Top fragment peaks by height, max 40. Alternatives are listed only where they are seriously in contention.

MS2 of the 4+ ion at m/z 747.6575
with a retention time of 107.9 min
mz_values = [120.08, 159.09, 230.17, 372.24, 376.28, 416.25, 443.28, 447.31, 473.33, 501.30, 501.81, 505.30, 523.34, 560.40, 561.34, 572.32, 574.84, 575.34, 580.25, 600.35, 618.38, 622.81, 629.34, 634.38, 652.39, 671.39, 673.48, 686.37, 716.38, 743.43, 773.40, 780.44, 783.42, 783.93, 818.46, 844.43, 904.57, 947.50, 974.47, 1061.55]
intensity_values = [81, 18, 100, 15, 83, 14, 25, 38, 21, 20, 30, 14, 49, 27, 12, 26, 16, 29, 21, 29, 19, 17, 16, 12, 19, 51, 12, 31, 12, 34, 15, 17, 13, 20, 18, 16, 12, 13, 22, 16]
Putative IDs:
1. [TMT6plex]-ELQAFENLEDENK[TMT6plex]LIGYFK[TMT6plex] - 90%
Precursor error: -8.4 ppm | Intensity explained: 46% | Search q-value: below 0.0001 | Source protein: Calsequestrin (CASQ1, A0A9L0SWM0) | Residues: 169-187 | Taxon: Equus caballus | Precursor neutral mass: 2986.601 Da
Fragment matches:
y1 +K[TMT6plex]	376.28
y2 +F	523.34
y4 +GY	743.43
b3 +[TMT6plex]-ELQ	600.35
b4 +A	671.39
b5 +F	818.46
b6 +E	947.50
b7 +N	1061.55
internal DENK[TMT6plex]	716.38
imm F	120.08
intact tag	230.17

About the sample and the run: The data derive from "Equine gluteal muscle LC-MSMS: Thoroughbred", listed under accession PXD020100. Sample source (organism): Equus caballus. Conditions of this sample: strain: Thoroughbred; material: gluteus medius muscle; mixed groups: 5 RER-susceptible and 5 control horses in one TMT11 multiplex. enzyme=trypsin. Instrument for these spectra: Q Exactive HF.